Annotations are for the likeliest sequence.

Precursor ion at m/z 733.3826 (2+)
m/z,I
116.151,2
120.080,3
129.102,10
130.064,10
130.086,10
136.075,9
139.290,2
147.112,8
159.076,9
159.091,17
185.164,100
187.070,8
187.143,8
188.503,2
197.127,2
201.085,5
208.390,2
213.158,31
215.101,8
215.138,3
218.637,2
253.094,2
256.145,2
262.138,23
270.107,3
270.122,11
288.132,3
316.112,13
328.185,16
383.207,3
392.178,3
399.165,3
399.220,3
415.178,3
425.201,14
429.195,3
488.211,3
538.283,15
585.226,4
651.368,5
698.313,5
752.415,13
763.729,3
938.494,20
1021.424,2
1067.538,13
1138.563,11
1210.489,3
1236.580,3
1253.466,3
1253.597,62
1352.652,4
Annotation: 147.112 is y1 | 262.138 is y2 | 425.201 is y3 | 538.283 is y4 | 651.368 is y5 | 752.415 is y6 | 938.494 is y7 | 1067.538 is y8 | 1138.563 is y9 | 1253.597 is y10 | 213.158 is b2 | 328.185 is b3 | 399.220 is b4 | 129.102 is y1-H2O | 130.086 is y1-NH3 | 1236.580 is y10-NH3 | 185.164 is a2 | 159.076 is int DA-CO | 187.070 is int DA | 187.143 is int TI-CO | 197.127 is int TI-H2O | 201.085 is int AE | 215.101 is int VD | 215.138 is int TI | 270.122 is int WT-H2O | 288.132 is int WT | 316.112 is int DAE | 392.178 is int LYD | 415.178 is int VDAE | 488.211 is int AEWT | 136.075 is imm Y | 159.091 is imm W
Candidate peptides: {"IVDAEWTILYDK": "99%"}
Molecular formula: C69H104N14O21 | Error: +0.4 ppm | Explained intensity: 88% | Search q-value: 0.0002 | Measured neutral mass: 1464.751 Da | Order not shown by the fragments: I1-V2

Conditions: This one is from Brugia malayi. Experimental condition: material: whole worms; time: adult female; treatment: PNGase F deglycosylation in 18O water; extract: total tryptic peptides (no enrichment). Digest: trypsin. Spectra were acquired by HCD fragmentation; the instrument was Q Exactive.